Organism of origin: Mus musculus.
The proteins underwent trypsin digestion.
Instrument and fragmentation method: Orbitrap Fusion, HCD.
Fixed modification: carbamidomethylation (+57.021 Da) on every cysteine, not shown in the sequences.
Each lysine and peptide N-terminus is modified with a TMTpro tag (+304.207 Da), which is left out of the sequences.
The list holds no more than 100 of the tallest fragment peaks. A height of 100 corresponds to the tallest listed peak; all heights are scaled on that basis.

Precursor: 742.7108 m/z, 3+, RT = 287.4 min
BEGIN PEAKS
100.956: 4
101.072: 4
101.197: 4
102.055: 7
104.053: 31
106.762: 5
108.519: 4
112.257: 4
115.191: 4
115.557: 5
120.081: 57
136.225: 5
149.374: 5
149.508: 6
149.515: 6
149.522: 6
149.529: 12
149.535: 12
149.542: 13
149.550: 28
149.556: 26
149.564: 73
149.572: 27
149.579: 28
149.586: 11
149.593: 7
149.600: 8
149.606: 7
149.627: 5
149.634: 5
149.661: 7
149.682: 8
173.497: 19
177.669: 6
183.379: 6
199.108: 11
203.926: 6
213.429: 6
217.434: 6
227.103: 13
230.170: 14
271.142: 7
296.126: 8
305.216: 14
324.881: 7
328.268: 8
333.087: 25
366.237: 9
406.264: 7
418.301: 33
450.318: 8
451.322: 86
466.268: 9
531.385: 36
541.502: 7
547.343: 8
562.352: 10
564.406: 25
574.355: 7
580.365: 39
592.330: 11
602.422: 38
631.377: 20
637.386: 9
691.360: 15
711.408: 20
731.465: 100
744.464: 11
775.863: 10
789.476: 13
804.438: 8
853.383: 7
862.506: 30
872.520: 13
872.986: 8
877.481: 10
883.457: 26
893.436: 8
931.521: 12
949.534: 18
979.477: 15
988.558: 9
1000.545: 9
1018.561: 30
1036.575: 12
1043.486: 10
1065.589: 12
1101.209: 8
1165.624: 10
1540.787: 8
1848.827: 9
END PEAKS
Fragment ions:
ion	m/z
y1+ +K	451.322
y2+ +E	580.365
y3+ +M	711.408
y5+ +GD	883.457
y6+ +C	1043.486
b1+ +L	418.301
b2+ +L	531.385
b3+ +A	602.422
b4+ +E	731.465
b5+ +M	862.506
b6+ +S	949.534
b7+ +S	1036.575
y2-H2O+	562.352
b6-H2O+	931.521
b7-H2O+	1018.561
b8-H2O+	1165.624
int(CGD)	333.087
imm. E	102.055
imm. M	104.053
imm. F	120.081
intact tag	305.216
What it could be: {"LLAEMSSFCGDMEK": "99%"}
Chemical formula: C83[13C]14H158N18[15N]4O30S3
Share of listed intensity explained: 46%
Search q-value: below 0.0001
Another precursor seems to contribute: TPAGLQVLNDYLADK, charge 3, m/z 742.76; its peaks: b3+ 574.355, b4+ 631.377, y3+ 637.386, b5+ 744.464, b6+ 872.520